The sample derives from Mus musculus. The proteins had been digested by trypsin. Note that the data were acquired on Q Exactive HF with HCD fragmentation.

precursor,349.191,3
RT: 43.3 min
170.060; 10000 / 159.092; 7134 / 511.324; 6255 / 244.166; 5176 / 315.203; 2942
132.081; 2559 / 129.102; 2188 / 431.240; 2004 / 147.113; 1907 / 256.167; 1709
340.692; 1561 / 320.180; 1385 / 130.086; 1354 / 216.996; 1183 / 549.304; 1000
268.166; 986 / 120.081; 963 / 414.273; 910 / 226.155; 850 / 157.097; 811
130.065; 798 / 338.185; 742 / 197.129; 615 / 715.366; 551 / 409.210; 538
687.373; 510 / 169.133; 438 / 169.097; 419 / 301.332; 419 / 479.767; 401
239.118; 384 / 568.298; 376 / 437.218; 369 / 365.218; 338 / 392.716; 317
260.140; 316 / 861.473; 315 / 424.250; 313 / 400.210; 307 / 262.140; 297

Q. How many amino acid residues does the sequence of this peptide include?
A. Residue count: 9.

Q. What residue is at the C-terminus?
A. K, that is, lysine.

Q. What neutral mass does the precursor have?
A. Neutral mass: 1044.551 Da; formula: (m/z − 1.00728) × 3.

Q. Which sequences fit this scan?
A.
#1 SPGWRPAFK: 0.99

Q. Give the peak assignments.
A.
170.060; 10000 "?" / 159.092; 7134 "imm(W)" / 511.324; 6255 "?" / 244.166; 5176 "?" / 315.203; 2942 "?"
132.081; 2559 "?" / 129.102; 2188 "y1-H2O" / 431.240; 2004 "y7(2+)" / 147.113; 1907 "y1" / 256.167; 1709 "?"
340.692; 1561 "?" / 320.180; 1385 "y8(3+)" / 130.086; 1354 "y1-NH3" / 216.996; 1183 "?" / 549.304; 1000 "?"
268.166; 986 "?" / 120.081; 963 "imm(F)" / 414.273; 910 "?" / 226.155; 850 "?" / 157.097; 811 "a2"
130.065; 798 "?" / 338.185; 742 "?" / 197.129; 615 "?" / 715.366; 551 "?" / 409.210; 538 "?"
687.373; 510 "?" / 169.133; 438 "?" / 169.097; 419 "?" / 301.332; 419 "?" / 479.767; 401 "y8(2+)"
239.118; 384 "?" / 568.298; 376 "?" / 437.218; 369 "?" / 365.218; 338 "y3" / 392.716; 317 "?"
260.140; 316 "?" / 861.473; 315 "y7" / 424.250; 313 "?" / 400.210; 307 "internal GWR" / 262.140; 297 "?"